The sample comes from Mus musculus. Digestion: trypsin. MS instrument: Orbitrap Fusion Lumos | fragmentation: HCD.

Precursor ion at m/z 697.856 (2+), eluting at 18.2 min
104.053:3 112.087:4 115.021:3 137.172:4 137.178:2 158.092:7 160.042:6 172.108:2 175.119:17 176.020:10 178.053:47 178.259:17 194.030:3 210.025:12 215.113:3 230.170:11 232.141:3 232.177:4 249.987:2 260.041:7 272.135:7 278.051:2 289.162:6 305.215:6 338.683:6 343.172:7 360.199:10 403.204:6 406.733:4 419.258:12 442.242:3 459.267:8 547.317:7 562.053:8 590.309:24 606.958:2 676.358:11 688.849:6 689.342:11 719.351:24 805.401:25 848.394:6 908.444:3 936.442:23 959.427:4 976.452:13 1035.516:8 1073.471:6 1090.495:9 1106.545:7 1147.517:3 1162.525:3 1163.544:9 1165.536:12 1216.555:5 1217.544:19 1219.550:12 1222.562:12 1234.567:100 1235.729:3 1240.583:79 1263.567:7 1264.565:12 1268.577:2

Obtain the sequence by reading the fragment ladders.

The neutral mass calculated from the precursor m/z 697.856 and charge 2+ is 1393.697 Da.

We read the y series from the C-terminus, starting from water plus a proton (19.018):
y1 175.119: +156.101 = R
y2 232.141: +57.022 = G
y3 289.162: +57.021 = G
y4 360.199: +71.037 = A
y5 459.267: +99.068 = V
y6 590.309: +131.042 = M
y7 719.351: +129.042 = E
y8 848.394: +129.043 = E
y9 976.452: +128.058 = Q
What is left from the last y ion to MH+: 418.25 = N with the terminal +304.21

Reading from the N-terminal end, the b series starts at a proton (1.007):
b1 419.258: +418.251 = N with the terminal +304.21
b2 547.317: +128.059 = Q
b3 676.358: +129.041 = E
b4 805.401: +129.043 = E
b5 936.442: +131.041 = M
b6 1035.516: +99.074 = V
b7 1106.545: +71.029 = A
Delta mass, final b ion to full peptide (MH+ minus water): 270.15 = tentatively N + R, order unknown

The peptide assignment is [+304.2071]-NQEEMVAGGR, for which the calculated mass is 1393.694 Da.

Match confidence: 0.99
Explained peaks: 104.053 -> imm M, 112.087 -> imm R-NH3, 158.092 -> y1-NH3, 175.119 -> y1, 215.113 -> y2-NH3, 232.141 -> y2, 272.135 -> y3-NH3, 289.162 -> y3, 305.215 -> whole tag, 343.172 -> y4-NH3, 360.199 -> y4, 419.258 -> b1, 442.242 -> y5-NH3, 459.267 -> y5, 547.317 -> b2, 590.309 -> y6, 676.358 -> b3, 688.849 -> precursor-H2O++, 689.342 -> precursor-NH3++, 719.351 -> y7, 805.401 -> b4, 848.394 -> y8, 908.444 -> a5, 936.442 -> b5, 959.427 -> y9-NH3, 976.452 -> y9, 1035.516 -> b6, 1106.545 -> b7